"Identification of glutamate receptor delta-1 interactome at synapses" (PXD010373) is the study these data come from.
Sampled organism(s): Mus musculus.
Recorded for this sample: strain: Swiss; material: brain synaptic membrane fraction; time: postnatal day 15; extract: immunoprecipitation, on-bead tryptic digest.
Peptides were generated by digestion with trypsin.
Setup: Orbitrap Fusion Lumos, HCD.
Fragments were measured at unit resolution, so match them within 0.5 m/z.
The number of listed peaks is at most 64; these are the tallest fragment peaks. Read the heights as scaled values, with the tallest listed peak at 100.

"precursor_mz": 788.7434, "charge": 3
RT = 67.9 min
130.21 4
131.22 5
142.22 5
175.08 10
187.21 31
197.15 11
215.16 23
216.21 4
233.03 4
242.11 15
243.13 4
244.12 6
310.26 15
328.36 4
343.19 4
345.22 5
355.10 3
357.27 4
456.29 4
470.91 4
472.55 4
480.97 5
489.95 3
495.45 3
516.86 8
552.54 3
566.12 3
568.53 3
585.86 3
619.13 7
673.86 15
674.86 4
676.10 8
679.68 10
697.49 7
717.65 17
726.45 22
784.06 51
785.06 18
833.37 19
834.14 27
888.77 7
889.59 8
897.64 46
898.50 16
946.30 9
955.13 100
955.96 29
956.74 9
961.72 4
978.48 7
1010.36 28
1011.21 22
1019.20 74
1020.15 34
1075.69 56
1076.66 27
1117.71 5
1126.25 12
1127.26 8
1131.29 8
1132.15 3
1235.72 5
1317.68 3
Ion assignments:
m/z 955.13: y16^2
m/z 1019.20: y17^2
m/z 1075.69: y18^2
m/z 784.06: y13^2
m/z 897.64: y15^2
m/z 187.21: a2
m/z 1010.36: y17-18^2 or y17-17^2
m/z 215.16: b2
m/z 726.45: y12^2
m/z 833.37: y14^2
m/z 717.65: y18^3 or y12-18^2
m/z 673.86: y17-18^3
m/z 310.26: b3-18
m/z 1126.25: y19^2
m/z 197.15: b2-18
m/z 175.08: y1
m/z 679.68: b12-18^2 or y17^3
m/z 946.30: y16-18^2 or y16-17^2
m/z 676.10: y11^2
m/z 328.36: b3
m/z 456.29: b4
m/z 495.45: y8^2
Peptide matches:
  LTLQDQVDTLTFQSQSLRDR (high, 99%)
Mods: none
Calculated monoisotopic mass: 2363.2081 Da
Error: +0.1 ppm
Share of listed intensity explained: 61%
Cleavages seen: 11 of 19
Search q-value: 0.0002
Protein match: Microtubule-associated tumor suppressor candidate 2 homolog (Mtus2, Q3UHD3)
Location: 1174-1193
Organism: Mus musculus
Stretches of unproven order: L10-F12, Q13-D19